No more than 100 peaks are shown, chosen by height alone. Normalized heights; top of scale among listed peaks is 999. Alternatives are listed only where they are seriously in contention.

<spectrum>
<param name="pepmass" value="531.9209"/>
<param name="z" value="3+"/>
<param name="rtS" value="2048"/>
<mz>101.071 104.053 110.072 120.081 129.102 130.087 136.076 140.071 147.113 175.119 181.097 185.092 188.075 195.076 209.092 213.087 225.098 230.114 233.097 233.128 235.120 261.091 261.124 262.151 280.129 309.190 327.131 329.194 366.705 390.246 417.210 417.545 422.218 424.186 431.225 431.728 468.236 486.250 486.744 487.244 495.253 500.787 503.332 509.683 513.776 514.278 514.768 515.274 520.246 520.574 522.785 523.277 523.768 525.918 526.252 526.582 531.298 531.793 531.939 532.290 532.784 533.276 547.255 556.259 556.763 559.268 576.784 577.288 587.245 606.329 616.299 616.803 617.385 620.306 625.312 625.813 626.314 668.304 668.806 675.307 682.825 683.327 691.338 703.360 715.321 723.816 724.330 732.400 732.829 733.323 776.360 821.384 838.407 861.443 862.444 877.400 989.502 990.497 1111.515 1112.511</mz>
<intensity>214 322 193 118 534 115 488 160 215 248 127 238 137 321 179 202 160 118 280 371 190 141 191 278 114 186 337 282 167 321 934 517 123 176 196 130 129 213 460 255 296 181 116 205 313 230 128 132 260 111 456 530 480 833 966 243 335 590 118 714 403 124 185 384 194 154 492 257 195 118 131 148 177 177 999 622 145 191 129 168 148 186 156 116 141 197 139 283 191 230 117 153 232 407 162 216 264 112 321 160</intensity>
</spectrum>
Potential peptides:
1) QTDPYQEDNLKSR, confident
PTMs: none
Elemental formula: C66H104N20O26
Precursor error: -1.4 ppm
Share of listed intensity explained: 50%
Backbone bonds with an ion: 11 of 12
Protein match: 5-azacytidine-induced protein 2 (AZI2, Q9H6S1)
Taxon: Homo sapiens
Neutral mass: 1592.741 Da
Marked peaks:
a1 101.07
imm. Y 136.08
y1 175.12
b2-NH3 213.09
b2 230.11
PY-CO internal 233.13
PY internal 261.12
y2 262.15
y5 2+ 309.19
b3-H2O 327.13
y6 2+ 366.71
y3 390.25
y10 3+ 417.21
y10 3+ iso1 417.55
y7-H2O 2+ 422.22
b4-H2O 424.19
y7 2+ 431.23
y7 2+ iso1 431.73
y8-H2O 2+ 486.25
y8-NH3 2+ 486.74
y8-NH3 2+ iso1 487.24
y8 2+ 495.25
y4 503.33
prec-H2O 3+ 525.92
prec-NH3 3+ 526.25
prec-NH3 3+ iso1 526.58
y9 2+ 576.78
y9 2+ iso1 577.29
b5-H2O 587.25
y10-NH3 2+ 616.80
y10 2+ 625.31
y10 2+ iso1 625.81
y10 2+ iso2 626.31
y11 2+ 682.83
y11 2+ iso1 683.33
y6 732.40
b6 733.32
y7 861.44
y7 iso1 862.44
y8 989.50
y8 iso1 990.50

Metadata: Sample: Homo sapiens. Experimental condition: material: cultured breast cancer cells. Cleaved with trypsin. For these spectra the fragmentation method was HCD.